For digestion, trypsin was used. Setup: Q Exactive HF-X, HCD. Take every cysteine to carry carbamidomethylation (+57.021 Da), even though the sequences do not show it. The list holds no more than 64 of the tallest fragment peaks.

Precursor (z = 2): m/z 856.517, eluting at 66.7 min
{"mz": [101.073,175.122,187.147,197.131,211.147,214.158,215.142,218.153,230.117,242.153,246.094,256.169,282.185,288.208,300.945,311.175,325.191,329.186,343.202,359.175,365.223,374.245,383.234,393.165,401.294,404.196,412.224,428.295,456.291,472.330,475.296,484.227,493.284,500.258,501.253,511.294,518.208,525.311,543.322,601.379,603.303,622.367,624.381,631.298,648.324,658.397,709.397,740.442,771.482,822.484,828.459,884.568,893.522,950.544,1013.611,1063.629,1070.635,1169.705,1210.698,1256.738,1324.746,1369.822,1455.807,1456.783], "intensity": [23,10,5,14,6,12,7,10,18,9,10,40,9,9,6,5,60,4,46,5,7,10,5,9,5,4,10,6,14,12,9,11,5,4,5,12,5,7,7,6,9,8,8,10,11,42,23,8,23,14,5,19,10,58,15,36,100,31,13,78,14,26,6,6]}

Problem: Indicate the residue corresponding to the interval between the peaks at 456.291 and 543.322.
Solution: The interval measures 87.031 and matches serine (S), residue mass 87.032.

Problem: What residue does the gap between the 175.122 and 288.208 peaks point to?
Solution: Gap 113.086: leucine or isoleucine (L/I), residue mass 113.084.

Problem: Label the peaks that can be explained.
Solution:
101.07	imm(Q)
175.12	y1
187.15	a2
197.13	b2-H2O
214.16	int QI-CO
215.14	b2
230.12	int TQ
242.15	int QI
288.21	y2
311.18	int QIS-H2O
325.19	b3-H2O
329.19	int QIS
343.20	b3
401.29	y3
428.30	a4
456.29	b4
472.33	y4
525.31	b5-H2O
543.32	b5
601.38	y5
624.38	b6-H2O
658.40	y6
740.44	y14-H2O^2+
771.48	y7
828.46	b8
884.57	y8
1013.61	y9
1070.64	y10
1169.71	y11
1256.74	y12
1369.82	y13

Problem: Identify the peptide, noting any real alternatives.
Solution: ITQISVGELLGEAILR
Probability correct: 0.99

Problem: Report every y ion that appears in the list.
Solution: y1, y2, y3, y4, y5, y6, y7, y8, y9, y10, y11, y12 and y13.

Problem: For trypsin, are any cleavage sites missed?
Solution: Missed sites: 0.

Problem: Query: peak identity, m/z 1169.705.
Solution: m/z 1169.705, ion y11, the last 11 residues (VGELLGEAILR), charge 1+.

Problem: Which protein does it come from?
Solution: Ribose-phosphate pyrophosphokinase (prs, A0A1D2M0D6, Brochothrix thermosphacta), residues 291 to 306.